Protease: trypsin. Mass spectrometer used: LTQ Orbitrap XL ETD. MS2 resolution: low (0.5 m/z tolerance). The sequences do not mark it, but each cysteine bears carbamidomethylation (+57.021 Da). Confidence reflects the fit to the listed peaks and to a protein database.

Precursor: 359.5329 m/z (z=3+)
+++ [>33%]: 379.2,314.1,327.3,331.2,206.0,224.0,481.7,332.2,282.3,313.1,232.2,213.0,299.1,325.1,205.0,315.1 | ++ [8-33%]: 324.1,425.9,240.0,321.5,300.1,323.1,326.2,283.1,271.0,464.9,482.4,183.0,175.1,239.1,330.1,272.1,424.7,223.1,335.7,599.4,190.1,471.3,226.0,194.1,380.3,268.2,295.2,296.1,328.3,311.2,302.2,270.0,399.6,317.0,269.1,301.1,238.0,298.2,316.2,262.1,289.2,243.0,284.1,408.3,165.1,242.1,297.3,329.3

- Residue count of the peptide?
  10 residues.

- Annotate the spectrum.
    175.1 y1
  232.2 y2
  379.2 y3
  424.7 y7^2
  481.7 y8^2
  599.4 b6
  380.3 y3 isotope

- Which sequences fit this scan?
  GGNLKEVFGR
Match confidence: confident

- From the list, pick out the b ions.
  b6.

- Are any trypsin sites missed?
  Yes, 1; the enzyme did not cut after K5.

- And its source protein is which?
  Arginine kinase (O96507), residues 236 to 245; it is shared, with other genes numbering 4.

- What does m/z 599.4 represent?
  The ion observed at m/z 599.4 is b6. It represents the first 6 residues (GGNLKE), charge 1+.